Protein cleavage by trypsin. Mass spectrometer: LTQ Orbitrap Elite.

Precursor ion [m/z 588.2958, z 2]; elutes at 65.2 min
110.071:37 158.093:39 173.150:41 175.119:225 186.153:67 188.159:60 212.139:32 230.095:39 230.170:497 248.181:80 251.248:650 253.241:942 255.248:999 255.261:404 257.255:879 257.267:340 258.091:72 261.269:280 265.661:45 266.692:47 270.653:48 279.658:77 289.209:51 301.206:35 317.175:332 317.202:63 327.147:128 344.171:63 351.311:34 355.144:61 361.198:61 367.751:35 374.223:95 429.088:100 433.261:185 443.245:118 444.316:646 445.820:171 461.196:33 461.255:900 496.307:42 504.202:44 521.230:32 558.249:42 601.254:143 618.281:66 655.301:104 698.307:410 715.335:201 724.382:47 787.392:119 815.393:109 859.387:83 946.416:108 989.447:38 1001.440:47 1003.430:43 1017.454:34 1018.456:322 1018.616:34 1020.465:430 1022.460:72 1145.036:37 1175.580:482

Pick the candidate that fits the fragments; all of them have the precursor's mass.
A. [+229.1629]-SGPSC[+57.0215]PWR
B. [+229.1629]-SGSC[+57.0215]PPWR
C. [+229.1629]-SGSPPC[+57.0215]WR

Candidate C. Counting the matched b and y ions gives 7 for A, 8 for B and 10 for C.

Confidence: almost certain
Peak identities:
| m/z | ion |
|---|---|
| 461.26 | b3 |
| 230.17 | tag ion |
| 1175.58 | p |
| 698.31 | y5-NH3 |
| 175.12 | y1 |
| 715.34 | y5 |
| 433.26 | a3 |
| 601.25 | y4-NH3 |
| 787.39 | a6 |
| 443.25 | b3-H2O |
| 815.39 | b6 |
| 374.22 | b2 |
| 859.39 | y7 |
| 618.28 | y4 |
| 317.20 | b1 |
| 344.17 | y2-NH3 |
| 355.14 | int(PPC[+57.0215]) |
| 361.20 | y2 |
| 289.21 | a1 |
| 504.20 | y3-NH3 |
| 158.09 | y1-NH3 |
| 521.23 | y3 |